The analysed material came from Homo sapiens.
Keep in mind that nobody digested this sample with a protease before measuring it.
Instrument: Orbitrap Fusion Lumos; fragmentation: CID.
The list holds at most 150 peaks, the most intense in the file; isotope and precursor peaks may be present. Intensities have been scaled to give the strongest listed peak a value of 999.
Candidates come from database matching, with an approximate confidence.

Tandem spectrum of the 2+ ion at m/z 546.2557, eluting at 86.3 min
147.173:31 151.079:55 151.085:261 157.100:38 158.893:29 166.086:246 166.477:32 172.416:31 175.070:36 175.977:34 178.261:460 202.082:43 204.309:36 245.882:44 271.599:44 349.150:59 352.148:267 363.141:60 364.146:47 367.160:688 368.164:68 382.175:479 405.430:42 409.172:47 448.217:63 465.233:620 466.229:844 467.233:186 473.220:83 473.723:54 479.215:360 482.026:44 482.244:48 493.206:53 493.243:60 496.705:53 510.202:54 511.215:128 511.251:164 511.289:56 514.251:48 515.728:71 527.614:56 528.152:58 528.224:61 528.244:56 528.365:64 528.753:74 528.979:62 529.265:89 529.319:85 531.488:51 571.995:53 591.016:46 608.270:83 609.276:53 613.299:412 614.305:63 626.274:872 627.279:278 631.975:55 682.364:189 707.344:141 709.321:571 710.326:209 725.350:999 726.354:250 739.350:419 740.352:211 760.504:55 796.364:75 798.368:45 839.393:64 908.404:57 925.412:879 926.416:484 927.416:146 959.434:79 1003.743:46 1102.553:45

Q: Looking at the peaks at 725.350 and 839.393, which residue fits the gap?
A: The residue mass of asparagine (N) is 114.043, which matches the gap of 114.043.

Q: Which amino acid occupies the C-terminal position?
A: Phenylalanine, symbol F.

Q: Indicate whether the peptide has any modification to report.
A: No modifications to list.

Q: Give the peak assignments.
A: 725.35 b6+, 466.23 y4+, 367.16 y3+, 613.30 y5+, 479.22 b4+, 726.35 b6+ M+1, 166.09 y1+, 467.23 y4+ M+1, 707.34 b6-H2O+, 608.27 b5-H2O+, 368.16 y3+ M+1, 839.39 b7+, 614.31 y5+ M+1, 448.22 y4-H2O+, 349.15 y3-H2O+, 609.28 b5-H2O+ M+1, 202.08 int(NS)

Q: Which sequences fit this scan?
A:
  SYDLFVNSF (99%)
Further peaks fit a co-eluting peptide: FFSPM(ox)LGEF [z=2] - 352.15 y3+, 382.18 b3+, 465.23 y4+, 709.32 y6+, 739.35 b6+, 796.36 b7+, 925.41 b8+